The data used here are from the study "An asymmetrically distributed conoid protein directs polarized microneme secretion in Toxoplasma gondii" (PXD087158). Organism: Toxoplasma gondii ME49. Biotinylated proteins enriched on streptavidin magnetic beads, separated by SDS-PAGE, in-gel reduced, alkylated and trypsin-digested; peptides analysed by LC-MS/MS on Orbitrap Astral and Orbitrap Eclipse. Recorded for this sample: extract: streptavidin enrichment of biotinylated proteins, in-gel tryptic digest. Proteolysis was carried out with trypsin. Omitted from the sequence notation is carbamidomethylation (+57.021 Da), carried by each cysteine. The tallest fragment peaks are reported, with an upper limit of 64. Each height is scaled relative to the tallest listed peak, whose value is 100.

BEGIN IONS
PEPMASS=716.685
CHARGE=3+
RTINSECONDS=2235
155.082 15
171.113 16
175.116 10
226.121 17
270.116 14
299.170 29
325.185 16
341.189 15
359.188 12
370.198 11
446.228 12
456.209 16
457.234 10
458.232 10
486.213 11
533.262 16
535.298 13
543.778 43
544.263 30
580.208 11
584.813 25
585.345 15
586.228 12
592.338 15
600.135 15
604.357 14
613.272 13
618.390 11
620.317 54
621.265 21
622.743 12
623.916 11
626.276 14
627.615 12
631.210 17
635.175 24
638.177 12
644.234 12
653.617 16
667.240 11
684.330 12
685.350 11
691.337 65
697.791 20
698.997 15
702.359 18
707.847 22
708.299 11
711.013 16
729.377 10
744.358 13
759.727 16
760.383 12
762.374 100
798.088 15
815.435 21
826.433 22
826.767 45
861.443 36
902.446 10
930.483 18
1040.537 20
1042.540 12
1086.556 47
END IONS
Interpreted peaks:
mz,ion
175.116,y1+
446.228,y4+
533.262,y5+
691.337,y7+
762.374,y8+
861.443,y9+
1086.556,y12+
543.778,y12++
171.113,b2+
299.170,b3+
457.234,b5+
544.263,b6+
815.435,b9+
902.446,b10+
744.358,y8-H2O+
458.232,y10-NH3++
684.330,b8-H2O+
711.013,prec-NH3+++
325.185,int PGAV
359.188,int SSAL
Interpretation: AVQASSSALSCPGAVAASSEAAR
Chance of being right: 99%
PTMs: only the fixed ones | Chemical formula: C86H146N28O34S | Cleavages seen: 13 of 22 | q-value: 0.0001 | Precursor neutral mass: 2147.033 Da | Order not shown by the fragments: A1-V2, A4-S5, S7-L9, P12-A14, A17-S18, E20-A22